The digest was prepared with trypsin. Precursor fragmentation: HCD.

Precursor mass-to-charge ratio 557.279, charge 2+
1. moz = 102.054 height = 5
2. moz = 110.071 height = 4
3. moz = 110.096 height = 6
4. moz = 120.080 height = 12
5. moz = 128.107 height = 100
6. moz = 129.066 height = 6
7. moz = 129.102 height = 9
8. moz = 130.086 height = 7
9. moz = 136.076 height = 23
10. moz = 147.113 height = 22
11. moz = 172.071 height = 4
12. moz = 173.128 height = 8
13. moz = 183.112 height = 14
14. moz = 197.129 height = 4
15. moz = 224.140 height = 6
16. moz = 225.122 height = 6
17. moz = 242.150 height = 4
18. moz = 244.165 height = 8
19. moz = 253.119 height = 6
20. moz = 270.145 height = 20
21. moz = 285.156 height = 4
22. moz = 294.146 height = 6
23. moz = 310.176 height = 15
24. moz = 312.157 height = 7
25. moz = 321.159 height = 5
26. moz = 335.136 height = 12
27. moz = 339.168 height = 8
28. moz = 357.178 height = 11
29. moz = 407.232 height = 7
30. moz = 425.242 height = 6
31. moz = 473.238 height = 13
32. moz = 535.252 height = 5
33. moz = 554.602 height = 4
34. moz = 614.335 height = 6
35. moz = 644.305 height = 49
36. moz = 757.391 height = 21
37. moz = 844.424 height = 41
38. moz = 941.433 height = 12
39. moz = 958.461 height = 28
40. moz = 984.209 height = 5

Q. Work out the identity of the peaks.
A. a1 at 128.107, y5 at 644.305, y7 at 844.424, y8 at 958.461, imm Y at 136.076, y1 at 147.113, y6 at 757.391, b2 at 270.145, y2 at 310.176, y3 at 473.238, y8-17 at 941.433, int(GNY) at 335.136, b3 at 357.178, y1-18 at 129.102, b3-18 at 339.168, y1-17 at 130.086, b2-17 at 253.119, y4^2 at 294.146, int(GN) at 172.071, a2 at 242.150, int(IGN) at 285.156

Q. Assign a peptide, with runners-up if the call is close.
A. (ac)-LNSIGNYYK
Chance of being right: 99%

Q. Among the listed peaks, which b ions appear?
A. b2 and b3.